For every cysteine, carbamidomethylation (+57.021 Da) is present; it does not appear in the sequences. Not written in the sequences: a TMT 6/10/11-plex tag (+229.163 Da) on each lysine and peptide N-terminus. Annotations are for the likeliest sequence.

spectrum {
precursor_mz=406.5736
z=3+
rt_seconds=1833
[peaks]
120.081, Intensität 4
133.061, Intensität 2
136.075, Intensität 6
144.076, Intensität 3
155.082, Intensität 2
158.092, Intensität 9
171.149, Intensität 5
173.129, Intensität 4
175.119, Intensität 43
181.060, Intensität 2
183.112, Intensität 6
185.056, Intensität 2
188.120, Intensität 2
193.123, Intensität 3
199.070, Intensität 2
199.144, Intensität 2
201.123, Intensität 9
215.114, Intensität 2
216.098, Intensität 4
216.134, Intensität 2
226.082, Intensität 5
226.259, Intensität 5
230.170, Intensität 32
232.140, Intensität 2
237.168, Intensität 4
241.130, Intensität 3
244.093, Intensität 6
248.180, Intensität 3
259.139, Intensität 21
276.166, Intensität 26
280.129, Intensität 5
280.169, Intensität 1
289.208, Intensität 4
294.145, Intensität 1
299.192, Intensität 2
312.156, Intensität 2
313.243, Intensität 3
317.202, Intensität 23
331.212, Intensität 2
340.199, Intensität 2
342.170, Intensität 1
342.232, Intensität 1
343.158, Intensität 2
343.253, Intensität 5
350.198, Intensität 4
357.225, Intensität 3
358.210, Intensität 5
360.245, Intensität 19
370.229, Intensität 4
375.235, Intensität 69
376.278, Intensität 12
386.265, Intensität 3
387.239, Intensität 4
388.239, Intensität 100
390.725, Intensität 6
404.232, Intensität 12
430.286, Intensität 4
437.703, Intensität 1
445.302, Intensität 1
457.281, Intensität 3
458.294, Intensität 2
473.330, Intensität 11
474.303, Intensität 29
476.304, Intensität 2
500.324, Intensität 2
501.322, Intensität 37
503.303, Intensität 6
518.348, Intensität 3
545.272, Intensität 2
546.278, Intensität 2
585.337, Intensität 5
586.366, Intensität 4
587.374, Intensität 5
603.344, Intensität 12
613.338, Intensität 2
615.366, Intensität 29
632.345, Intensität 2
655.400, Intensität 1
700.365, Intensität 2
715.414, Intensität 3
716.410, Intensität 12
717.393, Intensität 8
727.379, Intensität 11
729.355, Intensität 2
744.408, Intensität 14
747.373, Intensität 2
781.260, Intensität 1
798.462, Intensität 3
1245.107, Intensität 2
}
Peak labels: 158.09: y1-NH3, 171.15: int(VV-CO), 173.13: int(VT-CO), 175.12: y1, 183.11: int(VT-H2O), 188.12: y3++, 199.14: int(VV), 201.12: int(VT), 216.10: int(NE-CO), 226.08: int(NE-H2O), 230.17: whole tag, 244.09: int(NE), 259.14: y2-NH3, 276.17: y2, 289.21: a1, 317.20: b1, 343.16: int(NEV), 357.23: y3-H2O, 358.21: y3-NH3, 360.25: a2, 370.23: b2-H2O, 375.24: y3, 388.24: b2, 457.28: y4-NH3, 473.33: a3, 474.30: y4, 501.32: b3, 585.34: y5-H2O, 587.37: a4, 603.34: y5, 615.37: b4, 700.37: y6-NH3, 716.41: a5, 717.39: y6, 727.38: b5-NH3, 744.41: b5
Putative IDs:
#1 SAINEVVTR	99%
Formula: C49[13C]4H93N14[15N]O17
Precursor mass error: +0.9 ppm
Bond coverage: 8 of 8
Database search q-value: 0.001
Protein match: Large ribosomal subunit protein eL31 (RPL31, P62899)
Position in protein: 15-23
Taxon: Homo sapiens
Order taken from the database: none

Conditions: Biological source: Homo sapiens. The sample: strain: SaOS-2; material: osteosarcoma cells; tmt mix: MST4 overexpression and empty vector control, three replicates each. Proteolysis was carried out with trypsin. The peptide ions were fragmented by HCD; the mass spectrometer was Orbitrap Fusion.